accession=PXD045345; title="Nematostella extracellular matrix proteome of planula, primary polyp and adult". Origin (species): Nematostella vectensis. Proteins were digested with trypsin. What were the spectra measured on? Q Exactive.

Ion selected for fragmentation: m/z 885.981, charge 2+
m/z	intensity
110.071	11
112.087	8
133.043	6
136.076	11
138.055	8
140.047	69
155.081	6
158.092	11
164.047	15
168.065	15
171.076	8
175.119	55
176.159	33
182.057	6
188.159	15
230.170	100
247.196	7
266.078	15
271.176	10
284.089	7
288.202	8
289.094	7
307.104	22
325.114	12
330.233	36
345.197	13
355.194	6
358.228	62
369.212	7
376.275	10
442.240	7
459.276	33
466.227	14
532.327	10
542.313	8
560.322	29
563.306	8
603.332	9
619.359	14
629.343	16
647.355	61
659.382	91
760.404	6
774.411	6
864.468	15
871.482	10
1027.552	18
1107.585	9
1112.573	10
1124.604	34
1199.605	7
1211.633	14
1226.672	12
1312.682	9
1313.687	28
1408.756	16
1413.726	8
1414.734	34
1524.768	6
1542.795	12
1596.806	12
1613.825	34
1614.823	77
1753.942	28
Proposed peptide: [+229.1629]-QTTSPPGVDSIGNLR
Assignment confidence: very high
Mods: a TMT 6/10/11-plex tag on the N-terminus; Calculated mass: 1769.9475 Da; Share of listed intensity explained: 53%; Backbone bonds with an ion: 11 of 14; Protein match: Myosin VIIa (NEMVEDRAFT_v1g162932, A7RUQ0); Protein positions: 1233-1247; Protein's organism: Nematostella vectensis; Measured neutral mass: 1769.947 Da
Identified fragments:
110.071	11	unassigned
112.087	8	R-NH3 immonium
133.043	6	unassigned
136.076	11	unassigned
138.055	8	unassigned
140.047	69	unassigned
155.081	6	int PG
158.092	11	y(1)-NH3
164.047	15	unassigned
168.065	15	unassigned
171.076	8	unassigned
175.119	55	y(1)
176.159	33	unassigned
182.057	6	unassigned
188.159	15	unassigned
230.170	100	tag ion
247.196	7	unassigned
266.078	15	unassigned
271.176	10	y(2)-NH3
284.089	7	unassigned
288.202	8	y(2)
289.094	7	unassigned
307.104	22	unassigned
325.114	12	unassigned
330.233	36	a(1)
345.197	13	unassigned
355.194	6	unassigned
358.228	62	b(1)
369.212	7	unassigned
376.275	10	unassigned
442.240	7	y(4)-NH3
459.276	33	b(2)
466.227	14	int PPGVD
532.327	10	a(3)
542.313	8	b(3)-H2O
560.322	29	b(3)
563.306	8	unassigned
603.332	9	unassigned
619.359	14	a(4)
629.343	16	b(4)-H2O
647.355	61	b(4)
659.382	91	y(6)
760.404	6	unassigned
774.411	6	y(7)
864.468	15	unassigned
871.482	10	unassigned
1027.552	18	y(10)
1107.585	9	y(11)-NH3
1112.573	10	b(9)
1124.604	34	y(11)
1199.605	7	b(10)
1211.633	14	y(12)
1226.672	12	unassigned
1312.682	9	b(11)
1313.687	28	unassigned
1408.756	16	unassigned
1413.726	8	y(14)
1414.734	34	unassigned
1524.768	6	unassigned
1542.795	12	unassigned
1596.806	12	unassigned
1613.825	34	unassigned
1614.823	77	unassigned
1753.942	28	unassigned